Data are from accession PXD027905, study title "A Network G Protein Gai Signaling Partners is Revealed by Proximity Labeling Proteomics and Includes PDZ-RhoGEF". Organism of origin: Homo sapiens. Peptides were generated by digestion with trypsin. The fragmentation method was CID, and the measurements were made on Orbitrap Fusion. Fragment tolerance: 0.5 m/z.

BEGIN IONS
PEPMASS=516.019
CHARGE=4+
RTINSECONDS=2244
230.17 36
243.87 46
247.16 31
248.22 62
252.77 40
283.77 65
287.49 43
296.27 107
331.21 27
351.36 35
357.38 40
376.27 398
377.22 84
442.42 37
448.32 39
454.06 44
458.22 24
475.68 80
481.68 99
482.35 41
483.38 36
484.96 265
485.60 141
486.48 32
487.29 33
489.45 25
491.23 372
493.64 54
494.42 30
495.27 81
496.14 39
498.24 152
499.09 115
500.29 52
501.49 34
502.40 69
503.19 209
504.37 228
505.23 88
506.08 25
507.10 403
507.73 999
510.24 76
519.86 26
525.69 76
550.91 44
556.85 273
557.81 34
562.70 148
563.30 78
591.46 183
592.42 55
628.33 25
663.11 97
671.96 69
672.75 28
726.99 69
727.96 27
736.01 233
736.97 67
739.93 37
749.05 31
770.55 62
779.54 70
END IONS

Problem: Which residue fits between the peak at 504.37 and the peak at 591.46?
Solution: Measured gap 87.09 versus residue mass 87.03: a match to serine (S).

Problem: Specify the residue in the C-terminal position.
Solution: K (lysine).

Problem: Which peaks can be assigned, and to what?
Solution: 376.27 is y_1 +K(tmt), 504.37 is y_2 +Q, 591.46 is y_3 +S, 296.27 is y_3^2, 475.68 is y_7^2, 495.27 is b_2 +(tmt)-QH, 736.01 is b_12^2, 491.23 is b_12^3, 663.11 is b_11-H2O^2, 562.70 is b_14^3 or y_14-H2O^3, 377.22 is y_1 M+1, 505.23 is y_2 M+1, 592.42 is y_3 M+1

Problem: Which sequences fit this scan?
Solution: (tmt)-QHAFSSHSSGSQSQK(tmt)
Assignment confidence: confident